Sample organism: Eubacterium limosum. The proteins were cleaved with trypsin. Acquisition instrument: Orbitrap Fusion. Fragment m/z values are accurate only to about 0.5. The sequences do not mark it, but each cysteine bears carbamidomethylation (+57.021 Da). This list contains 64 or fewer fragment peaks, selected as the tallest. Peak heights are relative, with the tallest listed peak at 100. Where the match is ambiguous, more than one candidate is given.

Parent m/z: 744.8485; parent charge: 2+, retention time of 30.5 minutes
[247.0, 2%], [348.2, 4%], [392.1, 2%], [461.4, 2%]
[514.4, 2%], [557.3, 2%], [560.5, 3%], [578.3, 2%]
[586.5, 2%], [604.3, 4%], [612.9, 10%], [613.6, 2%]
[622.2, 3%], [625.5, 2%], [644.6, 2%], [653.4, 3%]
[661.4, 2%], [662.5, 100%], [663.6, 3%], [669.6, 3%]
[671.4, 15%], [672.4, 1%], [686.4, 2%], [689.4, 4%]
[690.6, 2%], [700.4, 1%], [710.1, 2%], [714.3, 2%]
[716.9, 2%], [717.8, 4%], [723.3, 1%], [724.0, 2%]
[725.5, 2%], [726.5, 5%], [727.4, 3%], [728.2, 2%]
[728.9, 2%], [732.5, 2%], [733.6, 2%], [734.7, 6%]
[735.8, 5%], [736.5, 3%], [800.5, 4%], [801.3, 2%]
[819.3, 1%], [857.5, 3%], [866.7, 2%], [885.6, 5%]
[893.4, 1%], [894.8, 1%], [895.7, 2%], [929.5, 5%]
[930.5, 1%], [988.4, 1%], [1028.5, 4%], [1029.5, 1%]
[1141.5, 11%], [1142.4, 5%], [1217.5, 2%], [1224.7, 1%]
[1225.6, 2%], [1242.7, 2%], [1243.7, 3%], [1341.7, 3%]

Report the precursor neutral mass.
1487.682 Da, where the mass equals 2 times (m/z − 1.00728).

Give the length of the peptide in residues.
It contains 14 residues.

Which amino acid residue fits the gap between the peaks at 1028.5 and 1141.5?
The peaks are 113.0 apart, matching leucine or isoleucine (L/I) with residue mass 113.1.

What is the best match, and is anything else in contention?
1) EAADGCPVEVITVE (confident)

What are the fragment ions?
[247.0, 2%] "?", [348.2, 4%] "y3", [392.1, 2%] "?", [461.4, 2%] "y4"
[514.4, 2%] "?", [557.3, 2%] "?", [560.5, 3%] "y5", [578.3, 2%] "?"
[586.5, 2%] "?", [604.3, 4%] "b6", [612.9, 10%] "?", [613.6, 2%] "?"
[622.2, 3%] "?", [625.5, 2%] "?", [644.6, 2%] "?", [653.4, 3%] "?"
[661.4, 2%] "?", [662.5, 100%] "?", [663.6, 3%] "?", [669.6, 3%] "?"
[671.4, 15%] "y6-H2O", [672.4, 1%] "y6-H2O iso1", [686.4, 2%] "?", [689.4, 4%] "y6"
[690.6, 2%] "?", [700.4, 1%] "?", [710.1, 2%] "?", [714.3, 2%] "?"
[716.9, 2%] "?", [717.8, 4%] "?", [723.3, 1%] "?", [724.0, 2%] "?"
[725.5, 2%] "?", [726.5, 5%] "?", [727.4, 3%] "?", [728.2, 2%] "?"
[728.9, 2%] "?", [732.5, 2%] "?", [733.6, 2%] "?", [734.7, 6%] "?"
[735.8, 5%] "?", [736.5, 3%] "?", [800.5, 4%] "b8", [801.3, 2%] "b8 iso1"
[819.3, 1%] "?", [857.5, 3%] "?", [866.7, 2%] "?", [885.6, 5%] "y8"
[893.4, 1%] "?", [894.8, 1%] "?", [895.7, 2%] "?", [929.5, 5%] "b9"
[930.5, 1%] "b9 iso1", [988.4, 1%] "?", [1028.5, 4%] "b10", [1029.5, 1%] "b10 iso1"
[1141.5, 11%] "b11", [1142.4, 5%] "b11 iso1", [1217.5, 2%] "?", [1224.7, 1%] "?"
[1225.6, 2%] "?", [1242.7, 2%] "b12", [1243.7, 3%] "?", [1341.7, 3%] "?"

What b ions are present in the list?
b6, b8, b9, b10, b11 and b12.

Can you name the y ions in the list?
y3, y4, y5, y6 and y8.

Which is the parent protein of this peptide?
Ferredoxin (B2M23_10730, A0AAC9W2S4), residues 49 to 62.

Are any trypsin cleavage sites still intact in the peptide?
The peptide contains none.